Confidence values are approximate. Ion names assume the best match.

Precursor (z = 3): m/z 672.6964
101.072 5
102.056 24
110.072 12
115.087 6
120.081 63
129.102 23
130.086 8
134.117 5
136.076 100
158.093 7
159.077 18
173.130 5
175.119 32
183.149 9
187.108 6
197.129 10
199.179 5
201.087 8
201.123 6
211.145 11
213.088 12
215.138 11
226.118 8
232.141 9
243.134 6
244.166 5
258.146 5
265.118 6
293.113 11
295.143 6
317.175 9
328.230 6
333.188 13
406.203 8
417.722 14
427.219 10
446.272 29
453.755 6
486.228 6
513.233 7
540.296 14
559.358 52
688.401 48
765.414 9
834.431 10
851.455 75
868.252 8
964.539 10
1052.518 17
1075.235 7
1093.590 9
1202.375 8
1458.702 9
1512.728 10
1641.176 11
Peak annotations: 136.08 is imm. Y, 851.46 is y7, 559.36 is y5, 688.40 is y6, 175.12 is y1, 446.27 is y4, 102.06 is imm. E, 159.08 is internal SA, 1052.52 is b10, 540.30 is b5, 417.72 is y7-NH3++, 333.19 is y3, 211.15 is b2, 215.14 is internal LT, 293.11 is internal YE, 427.22 is internal PIES, 964.54 is y8, 834.43 is b8-H2O, 197.13 is internal LT-H2O, 232.14 is y2, 765.41 is b7, 183.15 is a2, 1093.59 is y9, 226.12 is internal PQ, 201.09 is internal AE, 158.09 is y1-NH3, 513.23 is internal PQSAE, 243.13 is internal IE, 265.12 is internal YE-CO, 101.07 is imm. Q
Peptide: IPIESPQSAEIYELLTGR (prob. 99%)
Modified residues: none; Monoisotopic mass: 2015.0575 Da; Mass error: +4.9 ppm; Protein match: Probable sugar-binding periplasmic protein (HMPREF9195_01802, A0AA87TFX1); Protein positions: 355-372; Measured neutral mass: 2015.067 Da

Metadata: The sample: material: cell pellet. Digestion was done with trypsin. Instrument: Q Exactive.